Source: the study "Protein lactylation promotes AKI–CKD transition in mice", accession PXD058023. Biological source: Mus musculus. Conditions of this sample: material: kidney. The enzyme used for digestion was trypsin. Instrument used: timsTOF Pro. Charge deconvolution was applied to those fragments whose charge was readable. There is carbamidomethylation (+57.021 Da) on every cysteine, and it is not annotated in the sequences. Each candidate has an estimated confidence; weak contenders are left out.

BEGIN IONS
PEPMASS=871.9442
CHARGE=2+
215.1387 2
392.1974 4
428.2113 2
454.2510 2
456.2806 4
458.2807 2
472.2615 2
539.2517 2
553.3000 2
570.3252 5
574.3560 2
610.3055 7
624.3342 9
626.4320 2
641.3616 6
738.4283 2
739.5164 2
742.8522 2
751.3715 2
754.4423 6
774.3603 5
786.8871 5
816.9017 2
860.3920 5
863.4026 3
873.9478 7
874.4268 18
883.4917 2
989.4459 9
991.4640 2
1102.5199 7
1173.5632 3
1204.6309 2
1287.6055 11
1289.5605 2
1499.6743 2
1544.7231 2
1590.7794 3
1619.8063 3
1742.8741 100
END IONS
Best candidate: VAAK[hydroxyisobutyryl]NALESYAFNMK
Posterior probability: 85%
Modifications: hydroxyisobutyrylation on K4 | Formula: C78H123N19O24S | Calculated monoisotopic mass: 1741.8709 Da | Precursor error: +1.7 ppm | Share of listed intensity explained: 74% | Backbone bonds with an ion: 10 of 14 | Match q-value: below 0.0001 | Neutral mass: 1741.874 Da
Peak assignments:
1742.8741 prec
1287.6055 y11
989.4459 y8
624.3342 b6-NH3
610.3055 y5
1102.5199 y9
754.4423 b7
641.3616 b6
570.3252 b5
860.3920 y7
786.8871 y13^2
456.2806 b4
392.1974 y3
1173.5632 y10
1204.6309 b11
751.3715 y12^2
553.3000 b5-NH3
883.4917 b8
428.2113 int(NALE)
742.8522 y12-NH3^2